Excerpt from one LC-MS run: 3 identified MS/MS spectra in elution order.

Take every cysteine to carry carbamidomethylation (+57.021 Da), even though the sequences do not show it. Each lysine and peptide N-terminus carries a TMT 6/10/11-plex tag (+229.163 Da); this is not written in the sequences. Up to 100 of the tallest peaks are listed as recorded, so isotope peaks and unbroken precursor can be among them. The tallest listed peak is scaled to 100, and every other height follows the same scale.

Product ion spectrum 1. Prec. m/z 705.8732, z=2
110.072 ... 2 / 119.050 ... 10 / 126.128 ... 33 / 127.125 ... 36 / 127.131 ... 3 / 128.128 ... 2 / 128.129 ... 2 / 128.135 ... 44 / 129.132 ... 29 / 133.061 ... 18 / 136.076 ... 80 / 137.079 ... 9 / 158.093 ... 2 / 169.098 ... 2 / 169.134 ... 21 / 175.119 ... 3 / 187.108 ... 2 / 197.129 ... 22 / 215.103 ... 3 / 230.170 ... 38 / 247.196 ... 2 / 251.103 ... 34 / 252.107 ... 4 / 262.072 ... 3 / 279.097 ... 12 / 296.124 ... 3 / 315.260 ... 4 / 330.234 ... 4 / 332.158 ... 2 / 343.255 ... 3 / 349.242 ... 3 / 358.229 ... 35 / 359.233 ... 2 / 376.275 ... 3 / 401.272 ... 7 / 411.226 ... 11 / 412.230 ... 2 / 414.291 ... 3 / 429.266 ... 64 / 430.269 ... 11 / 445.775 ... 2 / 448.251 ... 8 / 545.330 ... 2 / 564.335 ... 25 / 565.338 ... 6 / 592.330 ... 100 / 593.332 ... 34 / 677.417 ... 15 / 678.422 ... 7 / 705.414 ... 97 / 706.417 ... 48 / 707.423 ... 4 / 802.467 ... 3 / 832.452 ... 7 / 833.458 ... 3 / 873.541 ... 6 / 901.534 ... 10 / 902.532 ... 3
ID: QAYLPVVDYN
Confidence: near certain
Runners-up: none
Modified residues: only the fixed ones; Formula: C63[13C]4H100N13[15N]O19; Calculated mass: 1409.7394 Da; Backbone bonds with an ion: 7 of 9; Protein match: pancreatic elastase (cela1.6, Q6AZC0)
Assigned peaks: 133.061 (y1 +N) | 296.124 (y2 +Y) | 358.229 (b1 +Q) | 429.266 (b2 +A) | 592.330 (b3 +Y) | 802.467 (b5 +LP) | 901.534 (b6 +V) | 279.097 (y2-NH3) | 330.234 (a1) | 401.272 (a2) | 564.335 (a3) | 873.541 (a6) | 169.134 (int(PV-CO)) | 187.108 (int(VD-CO)) | 197.129 (int(PV)) | 215.103 (int(VD)) | 411.226 (int(PVVD)) | 136.076 (imm Y) | 230.170 (cleaved tag) | 126.128 (reporter ion) | 127.125 (reporter ion) | 127.131 (reporter ion) | 128.128 (reporter ion) | 128.129 (reporter ion) | 128.135 (reporter ion) | 129.132 (reporter ion) | 137.079 (imm Y M+1) | 359.233 (b1 M+1) | 412.230 (int(PVVD) M+1) | 430.269 (b2 M+1) | 565.338 (a3 M+1) | 593.332 (b3 M+1) | 902.532 (b6 M+1)

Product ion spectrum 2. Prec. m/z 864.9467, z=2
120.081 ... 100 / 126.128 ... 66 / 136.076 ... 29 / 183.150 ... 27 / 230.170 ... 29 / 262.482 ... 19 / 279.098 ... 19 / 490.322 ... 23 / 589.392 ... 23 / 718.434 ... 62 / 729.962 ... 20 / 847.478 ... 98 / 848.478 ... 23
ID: IFVEEPIYDEFV
Confidence: very likely
Runners-up: none
Modified residues: only the fixed ones; Formula: C81[13C]4H122N13[15N]O24; Calculated mass: 1727.8861 Da; Backbone bonds with an ion: 4 of 11; Protein match: Retinal dehydrogenase 2 (aldh1a2, Q90XS8)
Assigned peaks: 490.322 (b2 +IF) | 589.392 (b3 +V) | 718.434 (b4 +E) | 847.478 (b5 +E) | 279.098 (int(YD)) | 120.081 (imm F) | 136.076 (imm Y) | 230.170 (cleaved tag) | 126.128 (reporter ion) | 848.478 (b5 M+1)

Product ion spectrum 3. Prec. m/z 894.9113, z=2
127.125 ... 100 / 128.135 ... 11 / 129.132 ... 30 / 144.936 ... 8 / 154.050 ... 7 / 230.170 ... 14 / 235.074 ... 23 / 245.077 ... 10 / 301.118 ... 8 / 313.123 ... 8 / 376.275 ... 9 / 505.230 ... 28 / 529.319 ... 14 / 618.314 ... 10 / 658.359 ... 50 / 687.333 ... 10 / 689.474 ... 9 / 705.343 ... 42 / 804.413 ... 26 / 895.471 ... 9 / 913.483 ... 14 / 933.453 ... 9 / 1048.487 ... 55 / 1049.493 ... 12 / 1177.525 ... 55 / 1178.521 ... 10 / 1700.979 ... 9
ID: CDLSVEDEVLSM[Oxidation]F
Confidence: near certain
Runners-up: none
Modified residues: oxidation on M12; Formula: C73[13C]4H122N15[15N]O28S2; Calculated mass: 1787.8160 Da; Backbone bonds with an ion: 8 of 12
Assigned peaks: 313.123 (y2 +M[Oxidation]F) | 505.230 (b2 +CD) | 618.314 (b3 +L) | 705.343 (b4 +S) | 804.413 (b5 +V) | 933.453 (b6 +E) | 1048.487 (b7 +D) | 1177.525 (b8 +E) | 687.333 (b4-H2O) | 235.074 (int(SM[Oxidation])) | 245.077 (int(ED)) | 230.170 (cleaved tag) | 127.125 (reporter ion) | 128.135 (reporter ion) | 129.132 (reporter ion) | 1049.493 (b7 M+1) | 1178.521 (b8 M+1)

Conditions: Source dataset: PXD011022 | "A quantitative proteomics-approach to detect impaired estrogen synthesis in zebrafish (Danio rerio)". Species of origin: Danio rerio. Sample conditions: material: liver; time: 21 days exposure. The protease here was trypsin. The peptides were measured on Q Exactive.